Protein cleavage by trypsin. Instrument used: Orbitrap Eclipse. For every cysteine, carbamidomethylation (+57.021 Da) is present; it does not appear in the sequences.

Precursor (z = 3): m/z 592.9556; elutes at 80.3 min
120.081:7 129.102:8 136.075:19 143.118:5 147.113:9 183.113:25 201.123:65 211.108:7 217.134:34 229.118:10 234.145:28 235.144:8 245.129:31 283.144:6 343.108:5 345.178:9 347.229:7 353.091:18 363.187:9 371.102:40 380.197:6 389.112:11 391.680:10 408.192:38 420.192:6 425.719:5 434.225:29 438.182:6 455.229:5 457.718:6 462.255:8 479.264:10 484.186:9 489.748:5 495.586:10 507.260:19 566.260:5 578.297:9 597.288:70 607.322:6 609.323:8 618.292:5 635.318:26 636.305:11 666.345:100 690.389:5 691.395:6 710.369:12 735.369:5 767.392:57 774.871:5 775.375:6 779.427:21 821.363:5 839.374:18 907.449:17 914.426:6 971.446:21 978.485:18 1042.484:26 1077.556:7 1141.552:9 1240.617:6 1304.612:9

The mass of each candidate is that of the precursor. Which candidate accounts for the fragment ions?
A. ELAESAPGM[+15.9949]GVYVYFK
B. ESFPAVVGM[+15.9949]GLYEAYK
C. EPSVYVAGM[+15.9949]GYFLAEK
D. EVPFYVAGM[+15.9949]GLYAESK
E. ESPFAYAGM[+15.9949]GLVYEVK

EVPFYVAGM[+15.9949]GLYAESK (D).

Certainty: 99%
Annotation:
120.081 → F immonium
129.102 → y1-H2O
136.075 → Y immonium
147.113 → y1
201.123 → a2
211.108 → b2-H2O
217.134 → internal PF-CO
229.118 → b2
234.145 → y2
245.129 → internal PF
345.178 → y3-H2O
363.187 → y3
408.192 → internal PFY
425.719 → y8-CH4SO^2+
434.225 → y4
455.229 → b4-H2O
457.718 → y8^2+
507.260 → internal VPFY
578.297 → internal PFYVA
597.288 → y5
618.292 → b5-H2O
635.318 → internal PFYVAG
636.305 → b5
710.369 → y6
735.369 → b6
767.392 → y7
774.871 → y14^2+
775.375 → y14^2+ isotope
907.449 → y9-CH4SO
914.426 → y8
971.446 → y9
978.485 → y10-CH4SO
1042.484 → y10
1077.556 → y11-CH4SO
1141.552 → y11
1240.617 → y12-CH4SO
1304.612 → y12